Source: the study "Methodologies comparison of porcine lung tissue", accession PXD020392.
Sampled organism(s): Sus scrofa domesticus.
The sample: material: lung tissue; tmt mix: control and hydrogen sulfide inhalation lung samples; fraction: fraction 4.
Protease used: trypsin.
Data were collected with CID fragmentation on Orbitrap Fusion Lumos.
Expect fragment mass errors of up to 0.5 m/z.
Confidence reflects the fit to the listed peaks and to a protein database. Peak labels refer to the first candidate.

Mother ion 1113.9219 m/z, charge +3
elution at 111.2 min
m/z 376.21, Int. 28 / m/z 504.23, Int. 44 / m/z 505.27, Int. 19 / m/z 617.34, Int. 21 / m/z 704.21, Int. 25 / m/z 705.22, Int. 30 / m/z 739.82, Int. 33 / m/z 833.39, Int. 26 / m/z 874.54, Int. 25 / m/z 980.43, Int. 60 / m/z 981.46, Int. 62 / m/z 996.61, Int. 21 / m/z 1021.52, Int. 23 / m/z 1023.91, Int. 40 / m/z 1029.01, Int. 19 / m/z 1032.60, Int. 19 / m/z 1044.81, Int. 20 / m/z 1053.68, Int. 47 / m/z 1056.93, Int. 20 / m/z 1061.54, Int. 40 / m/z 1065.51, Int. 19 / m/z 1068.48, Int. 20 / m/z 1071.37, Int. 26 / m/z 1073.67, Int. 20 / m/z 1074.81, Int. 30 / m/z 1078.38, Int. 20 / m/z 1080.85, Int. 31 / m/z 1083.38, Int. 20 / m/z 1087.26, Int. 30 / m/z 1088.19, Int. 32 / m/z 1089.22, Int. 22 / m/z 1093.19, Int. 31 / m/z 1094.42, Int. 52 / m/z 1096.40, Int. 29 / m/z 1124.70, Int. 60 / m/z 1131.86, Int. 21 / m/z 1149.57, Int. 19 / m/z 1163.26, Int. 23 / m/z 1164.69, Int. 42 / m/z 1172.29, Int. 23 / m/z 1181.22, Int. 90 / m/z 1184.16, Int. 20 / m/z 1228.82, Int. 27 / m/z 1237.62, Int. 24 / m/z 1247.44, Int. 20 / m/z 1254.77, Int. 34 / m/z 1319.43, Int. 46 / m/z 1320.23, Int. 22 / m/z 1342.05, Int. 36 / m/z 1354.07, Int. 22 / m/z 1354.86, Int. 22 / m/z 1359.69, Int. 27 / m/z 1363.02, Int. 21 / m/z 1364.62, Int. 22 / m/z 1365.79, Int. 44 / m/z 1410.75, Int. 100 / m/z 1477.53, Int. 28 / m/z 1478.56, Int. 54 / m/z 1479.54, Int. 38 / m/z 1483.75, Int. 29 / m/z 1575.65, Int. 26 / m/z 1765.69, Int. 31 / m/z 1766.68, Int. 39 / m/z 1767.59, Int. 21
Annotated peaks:
* 376.21 = y_1
* 504.23 = y_2
* 617.34 = y_3
* 704.21 = y_4
* 833.39 = y_5
* 980.43 = y_6
* 1164.69 = y_8
* 1096.40 = y_18²⁺
* 1342.05 = y_22²⁺
* 1021.52 = b_7
* 1149.57 = b_8
* 1364.62 = b_10
* 1765.69 = b_14
* 996.61 = b_16²⁺
* 1088.19 = b_18²⁺
* 874.54 = b_14-H2O²⁺ or b_6
* 1477.53 = b_11 or y_11
* 505.27 = y_2 isotope
* 1766.68 = b_14 isotope
Best hit: [+229.1629]-SPLMSEFQSQISSNPELAAIFESIQK[+229.1629] (prob. 0.99)
Modifications: a TMT 6/10/11-plex tag on the N-terminus and a TMT 6/10/11-plex tag on K26 | Formula: C143[13C]8H241N33[15N]2O47S | Monoisotopic mass: 3338.7474 Da | Precursor mass error: -1.1 ppm | Share of listed intensity explained: 28% | From protein: Cullin-associated and neddylation-dissociated 1 (CAND1, A0A0B8RT59) | Taxon: Sus scrofa | Precursor neutral mass: 3338.744 Da